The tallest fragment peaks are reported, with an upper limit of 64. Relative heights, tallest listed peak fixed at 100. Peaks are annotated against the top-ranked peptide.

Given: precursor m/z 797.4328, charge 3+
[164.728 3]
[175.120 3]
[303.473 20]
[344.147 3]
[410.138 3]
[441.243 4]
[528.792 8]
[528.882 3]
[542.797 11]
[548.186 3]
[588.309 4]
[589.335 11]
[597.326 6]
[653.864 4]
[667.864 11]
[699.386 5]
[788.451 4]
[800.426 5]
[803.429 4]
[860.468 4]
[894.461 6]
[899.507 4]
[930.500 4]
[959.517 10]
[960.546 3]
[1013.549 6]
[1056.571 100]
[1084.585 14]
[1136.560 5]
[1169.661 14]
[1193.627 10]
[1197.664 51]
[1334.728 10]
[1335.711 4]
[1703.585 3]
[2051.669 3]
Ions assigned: y1 at 175.120 | b9-H2O(2+) at 441.243 | y10(2+) at 528.792 | b11(2+) at 542.797 | y11-H2O(2+) at 588.309 | y5 at 589.335 | y11(2+) at 597.326 | y12(2+) at 653.864 | b13(2+) at 667.864 | b7 at 699.386 | b8 at 800.426 | y7 at 803.429 | b9 at 899.507 | y9 at 959.517 | b10 at 1013.549 | y10 at 1056.571 | b11 at 1084.585 | y11 at 1193.627 | b12 at 1197.664 | b13 at 1334.728
Top candidate: RLEGSGVTVNALHPGVVDTELAR
Match confidence: 99%
Modified residues: none | Bonds covered: 11 of 22 | Measured neutral mass: 2389.277 Da | Residues whose order the peaks leave open: R1-V7, G15-V16, V17-D18, T19-A22

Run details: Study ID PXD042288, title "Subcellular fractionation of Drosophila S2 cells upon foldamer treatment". The sample comes from Drosophila melanogaster. Sample details: material: cultured cells; medium: Schneider's Drosophila medium; time: 48 h. Peptides were generated by digestion with trypsin. Acquisition details: instrument Q Exactive HF, fragmentation HCD.